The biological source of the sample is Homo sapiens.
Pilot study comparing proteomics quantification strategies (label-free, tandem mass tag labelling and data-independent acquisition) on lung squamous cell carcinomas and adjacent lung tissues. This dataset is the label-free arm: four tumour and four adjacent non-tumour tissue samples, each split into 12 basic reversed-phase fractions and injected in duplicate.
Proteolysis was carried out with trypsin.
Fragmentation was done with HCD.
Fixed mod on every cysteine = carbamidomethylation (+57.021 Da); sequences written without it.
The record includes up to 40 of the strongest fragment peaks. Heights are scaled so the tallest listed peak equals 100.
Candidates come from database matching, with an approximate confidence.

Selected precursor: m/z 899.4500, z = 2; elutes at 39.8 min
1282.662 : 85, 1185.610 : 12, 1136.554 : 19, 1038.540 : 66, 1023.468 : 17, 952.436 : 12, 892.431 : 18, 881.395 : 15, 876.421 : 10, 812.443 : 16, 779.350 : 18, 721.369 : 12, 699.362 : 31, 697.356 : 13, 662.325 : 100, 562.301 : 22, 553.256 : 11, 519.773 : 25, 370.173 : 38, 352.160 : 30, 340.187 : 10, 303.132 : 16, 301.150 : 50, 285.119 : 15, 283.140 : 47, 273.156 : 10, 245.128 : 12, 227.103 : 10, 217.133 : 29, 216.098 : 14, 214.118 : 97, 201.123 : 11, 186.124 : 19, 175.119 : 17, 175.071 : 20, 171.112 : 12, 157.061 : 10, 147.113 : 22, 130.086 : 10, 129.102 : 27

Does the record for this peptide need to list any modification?
Yes (carbamylation on the N-terminus).

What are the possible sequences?
[Carbamyl]-GISSQPFPELHCAALK 0.99

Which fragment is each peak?
147.113 is y1; 562.301 is y5; 699.362 is y6; 812.443 is y7; 1038.540 is y9; 519.773 is y9++; 1185.610 is y10; 1282.662 is y11; 214.118 is b2; 301.150 is b3; 129.102 is y1-H2O; 130.086 is y1-NH3; 697.356 is y12-NH3++; 283.140 is b3-H2O; 370.173 is b4-H2O; 186.124 is a2; 273.156 is a3; 157.061 is int SS-H2O; 175.071 is int SS; 201.123 is int IS; 216.098 is int SQ; 217.133 is int PF-CO; 227.103 is int PE; 245.128 is int PF; 285.119 is int SSQ-H2O; 303.132 is int SSQ; 340.187 is int PEL; 721.369 is int PFPELH

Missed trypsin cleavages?
No missed cleavages.

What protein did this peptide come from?
26S proteasome non-ATPase regulatory subunit 5 (PSMD5, Q16401), residues 401 to 416.